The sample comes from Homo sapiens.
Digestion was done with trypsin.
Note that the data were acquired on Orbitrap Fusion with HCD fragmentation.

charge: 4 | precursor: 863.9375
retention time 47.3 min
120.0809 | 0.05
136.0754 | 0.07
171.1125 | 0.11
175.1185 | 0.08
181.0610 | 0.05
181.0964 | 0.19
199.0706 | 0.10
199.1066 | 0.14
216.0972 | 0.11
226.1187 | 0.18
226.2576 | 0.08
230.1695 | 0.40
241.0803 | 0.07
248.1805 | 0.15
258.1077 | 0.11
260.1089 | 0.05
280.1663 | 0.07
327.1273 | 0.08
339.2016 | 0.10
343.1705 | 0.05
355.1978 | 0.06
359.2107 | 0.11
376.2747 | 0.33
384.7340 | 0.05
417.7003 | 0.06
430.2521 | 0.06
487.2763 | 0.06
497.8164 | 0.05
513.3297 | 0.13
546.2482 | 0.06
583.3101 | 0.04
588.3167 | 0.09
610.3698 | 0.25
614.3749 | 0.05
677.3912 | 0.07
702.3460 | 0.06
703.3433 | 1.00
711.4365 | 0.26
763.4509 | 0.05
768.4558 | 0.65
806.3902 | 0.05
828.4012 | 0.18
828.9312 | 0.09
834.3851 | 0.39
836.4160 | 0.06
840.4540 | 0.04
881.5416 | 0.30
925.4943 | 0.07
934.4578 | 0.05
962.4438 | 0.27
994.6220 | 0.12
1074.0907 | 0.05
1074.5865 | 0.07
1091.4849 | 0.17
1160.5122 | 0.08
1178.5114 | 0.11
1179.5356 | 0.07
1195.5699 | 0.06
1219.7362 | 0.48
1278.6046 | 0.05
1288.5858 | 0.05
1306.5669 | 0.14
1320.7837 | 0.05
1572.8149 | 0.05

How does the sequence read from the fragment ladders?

For the precursor at m/z 863.9375 in charge state 4+, the neutral mass is 3451.721 Da.

Series: y; read from: C-terminus; start: water plus a proton (19.018):
y1 376.2747: +357.2569 = K(+229.16)
y2 513.3297: +137.0550 = H
y3 614.3749: +101.0452 = T
y4 711.4365: +97.0616 = P
y5 768.4558: +57.0193 = G
y6 881.5416: +113.0858 = L/I
y7 994.6220: +113.0804 = L/I
y9 1219.7362: +225.1142 = perhaps P + Q (order unknown)
y10 1320.7837: +101.0475 = T
What is left from the last y ion to MH+: 2131.94 = an unassigned stretch

Take a proton (1.007) as the start and read the b series from the N-terminus:
b1 359.2107: +358.2034 = E with the terminal +229.16
b2 430.2521: +71.0414 = A
b3 487.2763: +57.0242 = G
b4 588.3167: +101.0404 = T
b5 703.3433: +115.0266 = D
b6 834.3851: +131.0418 = M
b7 962.4438: +128.0587 = Q
b8 1091.4849: +129.0411 = E
b9 1178.5114: +87.0265 = S
b10 1306.5669: +128.0555 = Q

Across the two ladders, b 1306.5669 to the complement of y 1320.7837: 826.38 = an unassigned stretch

Together the steps give [TMT6plex]-EAGTDMQESQ[826.38]T[225.1142]LLGPTHK[TMT6plex], with each open stretch written as its mass. Mass does not tell L from I, so L stands for either.

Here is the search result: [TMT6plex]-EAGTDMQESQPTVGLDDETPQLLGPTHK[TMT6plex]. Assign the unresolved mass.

- PTVGLDDE: calculated 826.371, observed 826.38
- PQ: calculated 225.111, observed 225.1142
Total: 3451.718 Da calculated, 3451.721 Da from the precursor.

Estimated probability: 99%
Marked peaks: 703.3433 b5, 768.4558 y5, 1219.7362 y9, 230.1695 cleaved tag, 834.3851 b6, 376.2747 y1, 881.5416 y6, 962.4438 b7, 711.4365 y4, 610.3698 y9^2, 181.0964 internal-PT-H2O, 226.1187 internal-QP, 1091.4849 b8, 199.1066 internal-PT, 1306.5669 b10, 513.3297 y2, 994.6220 y7, 171.1125 internal-GL, 1178.5114 b9, 216.0972 internal-SQ, 258.1077 internal-QE, 359.2107 b1, 339.2016 internal-PQL, 588.3167 b4, 1160.5122 b9-H2O, 925.4943 y15^2, 1074.5865 y18^2 iso1, 355.1978 internal-PTVG, 487.2763 b3, 430.2521 b2, 384.7340 y5^2, 1320.7837 y10, 1288.5858 b10-H2O, 806.3902 a6, 614.3749 y3, 497.8164 y7^2, 1074.0907 y18^2, 583.3101 internal-PTVGLD, 840.4540 y13^2